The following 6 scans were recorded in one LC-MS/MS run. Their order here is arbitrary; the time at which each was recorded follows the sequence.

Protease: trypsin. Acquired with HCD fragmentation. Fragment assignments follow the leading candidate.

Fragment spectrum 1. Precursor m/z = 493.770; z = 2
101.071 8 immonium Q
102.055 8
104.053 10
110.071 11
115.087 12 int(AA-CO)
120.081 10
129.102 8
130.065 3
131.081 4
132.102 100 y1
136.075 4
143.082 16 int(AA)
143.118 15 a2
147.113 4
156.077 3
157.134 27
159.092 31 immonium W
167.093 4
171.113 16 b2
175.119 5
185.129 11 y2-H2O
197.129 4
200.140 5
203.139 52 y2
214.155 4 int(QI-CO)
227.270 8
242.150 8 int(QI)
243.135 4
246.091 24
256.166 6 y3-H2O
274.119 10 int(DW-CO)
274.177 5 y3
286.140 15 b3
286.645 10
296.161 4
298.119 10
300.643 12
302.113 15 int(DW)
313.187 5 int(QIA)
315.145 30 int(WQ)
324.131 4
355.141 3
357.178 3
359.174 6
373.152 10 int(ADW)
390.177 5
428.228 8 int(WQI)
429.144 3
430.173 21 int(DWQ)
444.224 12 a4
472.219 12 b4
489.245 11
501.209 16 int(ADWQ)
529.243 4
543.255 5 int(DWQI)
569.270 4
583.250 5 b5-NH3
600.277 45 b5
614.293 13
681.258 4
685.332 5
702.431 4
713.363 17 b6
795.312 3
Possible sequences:
#1 VADWQIAAI, 99%
Elution time: 60.6 minutes

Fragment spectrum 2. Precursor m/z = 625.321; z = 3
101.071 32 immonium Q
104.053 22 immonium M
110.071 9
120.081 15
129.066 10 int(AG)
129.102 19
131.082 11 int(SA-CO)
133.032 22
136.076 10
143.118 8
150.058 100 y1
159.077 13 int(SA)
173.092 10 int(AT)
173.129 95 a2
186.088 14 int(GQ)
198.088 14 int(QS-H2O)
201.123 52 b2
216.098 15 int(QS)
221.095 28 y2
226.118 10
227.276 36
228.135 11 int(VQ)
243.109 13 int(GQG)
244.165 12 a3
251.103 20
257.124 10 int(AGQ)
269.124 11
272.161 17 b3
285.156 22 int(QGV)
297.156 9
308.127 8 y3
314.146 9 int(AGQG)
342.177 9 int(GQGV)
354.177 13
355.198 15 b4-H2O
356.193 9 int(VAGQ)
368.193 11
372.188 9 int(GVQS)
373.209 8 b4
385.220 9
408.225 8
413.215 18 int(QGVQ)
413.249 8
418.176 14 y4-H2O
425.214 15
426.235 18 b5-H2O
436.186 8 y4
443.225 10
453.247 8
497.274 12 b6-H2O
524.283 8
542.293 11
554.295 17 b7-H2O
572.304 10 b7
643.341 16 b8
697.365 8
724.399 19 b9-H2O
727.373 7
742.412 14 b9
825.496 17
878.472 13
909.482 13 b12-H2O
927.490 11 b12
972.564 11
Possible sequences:
#1 SLATAAGAVAGGVAGQGVQSAM, 99%
Elution time: 56.0 minutes

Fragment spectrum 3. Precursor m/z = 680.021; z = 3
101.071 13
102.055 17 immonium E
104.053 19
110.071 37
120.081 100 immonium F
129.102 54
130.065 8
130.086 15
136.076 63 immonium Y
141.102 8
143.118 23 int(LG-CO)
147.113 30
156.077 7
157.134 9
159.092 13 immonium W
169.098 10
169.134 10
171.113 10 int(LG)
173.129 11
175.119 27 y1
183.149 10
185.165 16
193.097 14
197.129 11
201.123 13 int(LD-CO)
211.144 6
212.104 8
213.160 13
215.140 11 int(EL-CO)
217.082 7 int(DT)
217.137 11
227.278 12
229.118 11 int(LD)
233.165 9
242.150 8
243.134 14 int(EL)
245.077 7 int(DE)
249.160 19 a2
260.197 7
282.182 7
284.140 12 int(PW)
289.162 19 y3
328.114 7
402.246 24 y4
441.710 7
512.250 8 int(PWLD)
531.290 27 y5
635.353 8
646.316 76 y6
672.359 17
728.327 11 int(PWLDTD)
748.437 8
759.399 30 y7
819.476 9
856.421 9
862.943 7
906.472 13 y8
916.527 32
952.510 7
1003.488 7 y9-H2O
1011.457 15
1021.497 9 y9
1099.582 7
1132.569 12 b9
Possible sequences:
#1 IYKPWLDTDFIDELGGR, 90%
Elution time: 71.1 minutes

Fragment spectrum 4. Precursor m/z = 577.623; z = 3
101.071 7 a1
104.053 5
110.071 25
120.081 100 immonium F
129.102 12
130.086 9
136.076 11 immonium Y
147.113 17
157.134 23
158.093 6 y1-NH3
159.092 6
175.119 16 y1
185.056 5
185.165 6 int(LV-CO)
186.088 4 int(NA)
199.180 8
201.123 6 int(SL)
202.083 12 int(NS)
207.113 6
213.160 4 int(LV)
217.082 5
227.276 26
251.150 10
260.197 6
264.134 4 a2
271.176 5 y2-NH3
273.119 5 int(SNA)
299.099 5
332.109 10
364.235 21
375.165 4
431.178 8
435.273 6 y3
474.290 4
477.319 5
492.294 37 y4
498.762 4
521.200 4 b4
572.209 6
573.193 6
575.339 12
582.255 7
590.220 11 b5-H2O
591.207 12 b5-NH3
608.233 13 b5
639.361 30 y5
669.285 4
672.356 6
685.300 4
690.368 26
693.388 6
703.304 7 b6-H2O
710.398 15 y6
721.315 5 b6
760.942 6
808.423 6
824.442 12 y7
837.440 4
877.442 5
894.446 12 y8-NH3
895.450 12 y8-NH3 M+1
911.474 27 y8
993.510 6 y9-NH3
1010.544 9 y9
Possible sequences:
#1 QYDNSLVSNAFGFLR, 99%
Elution time: 71.2 minutes

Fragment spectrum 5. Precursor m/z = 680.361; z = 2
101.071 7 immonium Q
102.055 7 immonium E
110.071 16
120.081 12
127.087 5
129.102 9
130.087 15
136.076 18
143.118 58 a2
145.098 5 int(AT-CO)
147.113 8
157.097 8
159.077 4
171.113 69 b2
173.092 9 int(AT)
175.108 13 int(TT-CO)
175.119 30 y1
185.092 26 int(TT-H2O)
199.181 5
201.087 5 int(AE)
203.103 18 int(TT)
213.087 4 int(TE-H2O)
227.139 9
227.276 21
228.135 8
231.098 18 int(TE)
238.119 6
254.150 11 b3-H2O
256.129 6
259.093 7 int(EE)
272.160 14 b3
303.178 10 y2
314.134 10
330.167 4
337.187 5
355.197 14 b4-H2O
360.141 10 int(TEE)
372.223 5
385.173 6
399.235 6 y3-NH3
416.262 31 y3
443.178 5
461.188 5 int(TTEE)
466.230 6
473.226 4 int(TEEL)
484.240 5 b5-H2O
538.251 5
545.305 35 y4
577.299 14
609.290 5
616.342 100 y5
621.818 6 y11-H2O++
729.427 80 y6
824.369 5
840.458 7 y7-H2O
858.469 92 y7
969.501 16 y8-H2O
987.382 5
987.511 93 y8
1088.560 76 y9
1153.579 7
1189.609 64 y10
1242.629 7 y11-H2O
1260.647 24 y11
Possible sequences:
#1 VATTEELAELQR, 99%
Elution time: 30.7 minutes

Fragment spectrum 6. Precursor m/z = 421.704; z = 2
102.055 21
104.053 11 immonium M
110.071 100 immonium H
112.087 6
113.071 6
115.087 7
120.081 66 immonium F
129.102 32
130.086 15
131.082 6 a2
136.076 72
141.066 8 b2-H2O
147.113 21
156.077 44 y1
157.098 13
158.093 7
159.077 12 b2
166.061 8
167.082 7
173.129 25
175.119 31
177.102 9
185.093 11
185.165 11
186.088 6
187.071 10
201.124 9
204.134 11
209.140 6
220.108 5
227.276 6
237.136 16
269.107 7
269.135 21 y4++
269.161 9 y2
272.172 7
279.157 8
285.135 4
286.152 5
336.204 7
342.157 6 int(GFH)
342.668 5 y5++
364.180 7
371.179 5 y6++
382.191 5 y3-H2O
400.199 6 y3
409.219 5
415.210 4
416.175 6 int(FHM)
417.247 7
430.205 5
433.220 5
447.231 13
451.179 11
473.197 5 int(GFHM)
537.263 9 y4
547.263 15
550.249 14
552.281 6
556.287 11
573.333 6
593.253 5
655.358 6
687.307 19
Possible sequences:
#1 TGFHMLH, 99%
Elution time: 15.8 minutes